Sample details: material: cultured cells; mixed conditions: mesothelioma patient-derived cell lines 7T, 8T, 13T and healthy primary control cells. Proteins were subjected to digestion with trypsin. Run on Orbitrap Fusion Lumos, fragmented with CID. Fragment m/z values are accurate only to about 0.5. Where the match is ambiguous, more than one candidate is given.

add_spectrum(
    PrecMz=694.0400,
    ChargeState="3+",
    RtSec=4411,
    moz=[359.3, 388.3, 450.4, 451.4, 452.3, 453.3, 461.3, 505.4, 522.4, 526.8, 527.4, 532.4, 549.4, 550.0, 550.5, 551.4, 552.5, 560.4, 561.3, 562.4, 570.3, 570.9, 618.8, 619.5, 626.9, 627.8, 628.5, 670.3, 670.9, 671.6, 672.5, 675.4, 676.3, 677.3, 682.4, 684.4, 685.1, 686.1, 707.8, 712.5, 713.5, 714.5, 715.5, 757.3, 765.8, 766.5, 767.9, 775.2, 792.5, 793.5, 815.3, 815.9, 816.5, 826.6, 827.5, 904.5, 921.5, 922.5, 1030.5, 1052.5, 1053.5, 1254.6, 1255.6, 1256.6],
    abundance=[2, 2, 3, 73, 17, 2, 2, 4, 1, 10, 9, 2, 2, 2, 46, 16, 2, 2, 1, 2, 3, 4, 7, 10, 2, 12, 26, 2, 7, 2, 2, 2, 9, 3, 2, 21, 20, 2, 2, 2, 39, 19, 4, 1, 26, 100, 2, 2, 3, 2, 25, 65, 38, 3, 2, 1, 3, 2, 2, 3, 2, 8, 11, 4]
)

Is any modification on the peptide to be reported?
Yes. Mods: a TMTpro tag on the N-terminus and a TMTpro tag on K13.

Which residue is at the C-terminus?
Lysine, K.

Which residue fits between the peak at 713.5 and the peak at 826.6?
With a residue mass of 113.1, leucine or isoleucine (L/I) matches the gap of 113.1.

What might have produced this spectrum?
[TMTpro]-SITGEEMSDIYVK[TMTpro] (0.99)

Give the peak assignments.
451.4 y(1), 550.5 y(2), 713.5 y(3), 826.6 y(4), 505.4 b(2), 792.5 b(5), 921.5 b(6), 461.3 b(6)++, 1052.5 b(7), 526.8 b(7)++, 570.3 b(8)++, 1254.6 b(9), 627.8 b(9)++, 684.4 b(10)++, 765.8 b(11)++, 815.9 b(12)++, 618.8 b(9)-H2O++, 452.3 y(1) M+1, 551.4 y(2) M+1, 714.5 y(3) M+1, 793.5 b(5) M+1, 827.5 y(4) M+1, 922.5 b(6) M+1

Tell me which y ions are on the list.
y1, y2, y3 and y4.

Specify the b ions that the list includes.
b2, b5, b6, b7, b8, b9, b10, b11 and b12.